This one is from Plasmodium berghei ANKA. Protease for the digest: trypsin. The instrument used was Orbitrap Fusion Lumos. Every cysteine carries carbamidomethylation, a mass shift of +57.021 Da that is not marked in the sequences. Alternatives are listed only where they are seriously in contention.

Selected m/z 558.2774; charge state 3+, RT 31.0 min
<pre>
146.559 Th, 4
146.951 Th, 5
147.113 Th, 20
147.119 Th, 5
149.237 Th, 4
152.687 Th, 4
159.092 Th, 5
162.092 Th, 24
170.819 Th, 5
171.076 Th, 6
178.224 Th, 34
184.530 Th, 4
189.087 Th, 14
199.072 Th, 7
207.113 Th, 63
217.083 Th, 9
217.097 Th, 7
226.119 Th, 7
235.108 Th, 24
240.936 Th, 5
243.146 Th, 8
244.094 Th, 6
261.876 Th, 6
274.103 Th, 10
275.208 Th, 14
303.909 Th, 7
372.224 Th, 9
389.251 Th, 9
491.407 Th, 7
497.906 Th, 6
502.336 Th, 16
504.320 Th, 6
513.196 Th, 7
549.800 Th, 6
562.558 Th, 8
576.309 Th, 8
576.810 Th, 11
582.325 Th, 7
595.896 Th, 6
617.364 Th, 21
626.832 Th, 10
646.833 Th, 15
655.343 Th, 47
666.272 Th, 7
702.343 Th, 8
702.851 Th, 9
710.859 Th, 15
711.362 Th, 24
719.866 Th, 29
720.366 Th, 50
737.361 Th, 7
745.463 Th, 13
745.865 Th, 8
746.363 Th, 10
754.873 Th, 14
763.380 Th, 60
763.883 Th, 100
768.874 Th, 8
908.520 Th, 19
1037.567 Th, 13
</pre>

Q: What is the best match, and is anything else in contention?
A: FSEGTNEYKDLNKK
ID confidence: 0.99
Next best: -

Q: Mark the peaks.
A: y(1) 147.113 | internal-SE-CO 189.087 | internal-SE-H2O 199.072 | a(2) 207.113 | internal-SE 217.083 | b(2)-H2O 217.097 | b(2) 235.108 | internal-NK 243.146 | internal-NE 244.094 | internal-SEG 274.103 | y(2) 275.208 | y(3)-NH3 372.224 | y(3) 389.251 | y(4) 502.336 | y(9)^2+ 576.309 | y(9)^2+ 13C 576.810 | y(5) 617.364 | y(10)^2+ 626.832 | y(11)-NH3^2+ 646.833 | y(11)^2+ 655.343 | y(12)-H2O^2+ 710.859 | y(12)-H2O^2+ 13C 711.362 | y(12)^2+ 719.866 | y(6) 745.463 | y(13)-NH3^2+ 754.873 | y(13)^2+ 763.380 | y(13)^2+ 13C 763.883 | y(7) 908.520 | y(8) 1037.567

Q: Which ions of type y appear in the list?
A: y1, y2, y3, y4, y5, y6, y7, y8, y9, y10, y11, y12 and y13.

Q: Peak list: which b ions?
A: b2.

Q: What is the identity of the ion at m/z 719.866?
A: Peak m/z 719.866 -> y(12)^2+: the last 12 residues (EGTNEYKDLNKK), charge 2+.

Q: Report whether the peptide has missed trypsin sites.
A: Yes, 2; the enzyme did not cut after K9 and K13.